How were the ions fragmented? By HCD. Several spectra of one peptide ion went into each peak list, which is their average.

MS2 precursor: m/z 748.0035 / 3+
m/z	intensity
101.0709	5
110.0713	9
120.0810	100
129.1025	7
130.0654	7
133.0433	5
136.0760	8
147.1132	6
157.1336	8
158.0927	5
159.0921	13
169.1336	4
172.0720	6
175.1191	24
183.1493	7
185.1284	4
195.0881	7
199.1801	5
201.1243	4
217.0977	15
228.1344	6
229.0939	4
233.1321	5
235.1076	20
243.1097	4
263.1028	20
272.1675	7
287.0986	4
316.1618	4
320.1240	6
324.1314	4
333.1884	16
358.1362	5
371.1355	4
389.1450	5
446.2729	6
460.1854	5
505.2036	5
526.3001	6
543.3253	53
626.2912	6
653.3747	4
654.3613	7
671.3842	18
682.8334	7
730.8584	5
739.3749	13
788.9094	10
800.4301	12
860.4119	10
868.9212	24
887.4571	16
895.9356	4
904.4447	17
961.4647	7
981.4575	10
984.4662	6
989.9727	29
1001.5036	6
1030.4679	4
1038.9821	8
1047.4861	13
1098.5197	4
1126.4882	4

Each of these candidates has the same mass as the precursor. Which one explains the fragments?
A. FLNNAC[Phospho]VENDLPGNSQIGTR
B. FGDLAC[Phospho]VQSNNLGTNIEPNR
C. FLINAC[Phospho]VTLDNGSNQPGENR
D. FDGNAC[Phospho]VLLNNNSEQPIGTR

Option D. How many b and y ions match? 3 for A, 2 for B, 1 for C and 12 for D.

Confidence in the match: secure, 99%
Matched peaks:
m/z 120.0810: immonium F
m/z 543.3253: y5
m/z 175.1191: y1
m/z 263.1028: b2
m/z 235.1076: a2
m/z 671.3842: y6
m/z 887.4571: y8
m/z 333.1884: y3
m/z 800.4301: y7
m/z 981.4575: y18-H2O 2+
m/z 654.3613: y6-NH3
m/z 272.1675: y5 2+
m/z 320.1240: b3
m/z 526.3001: y5-NH3
m/z 228.1344: internal LN
m/z 446.2729: y4
m/z 984.4662: y9-NH3
m/z 172.0720: internal GN
m/z 1001.5036: y9
m/z 158.0927: y1-NH3
m/z 358.1362: internal DGNA
m/z 505.2036: b5
m/z 101.0709: immonium Q
m/z 287.0986: internal DGN
m/z 243.1097: internal GNA
m/z 653.3747: y6-H2O
m/z 316.1618: y3-NH3
m/z 229.0939: internal NN
m/z 1098.5197: y10-NH3